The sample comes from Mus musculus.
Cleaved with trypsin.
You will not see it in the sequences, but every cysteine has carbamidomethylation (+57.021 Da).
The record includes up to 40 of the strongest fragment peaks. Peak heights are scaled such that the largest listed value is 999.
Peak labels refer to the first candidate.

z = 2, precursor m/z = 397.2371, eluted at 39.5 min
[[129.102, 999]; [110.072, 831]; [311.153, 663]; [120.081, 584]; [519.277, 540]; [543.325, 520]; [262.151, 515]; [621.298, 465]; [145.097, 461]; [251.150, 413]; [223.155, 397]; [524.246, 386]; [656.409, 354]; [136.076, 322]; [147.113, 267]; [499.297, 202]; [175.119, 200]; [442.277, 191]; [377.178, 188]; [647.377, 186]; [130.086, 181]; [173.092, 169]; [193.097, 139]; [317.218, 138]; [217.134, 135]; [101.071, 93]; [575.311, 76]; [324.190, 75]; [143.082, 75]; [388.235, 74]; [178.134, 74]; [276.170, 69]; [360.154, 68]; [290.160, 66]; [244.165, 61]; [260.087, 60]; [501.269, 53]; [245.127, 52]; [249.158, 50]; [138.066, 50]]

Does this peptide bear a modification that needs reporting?
No reportable modification.

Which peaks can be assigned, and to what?
Imm-H (110.072); y1 (175.119); a2 (223.155); b2 (251.150); p-H2O 2+ (388.235); y4 (442.277); y5 (543.325); y6 (656.409)

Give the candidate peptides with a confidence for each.
HLTPLGR - very strong, 99%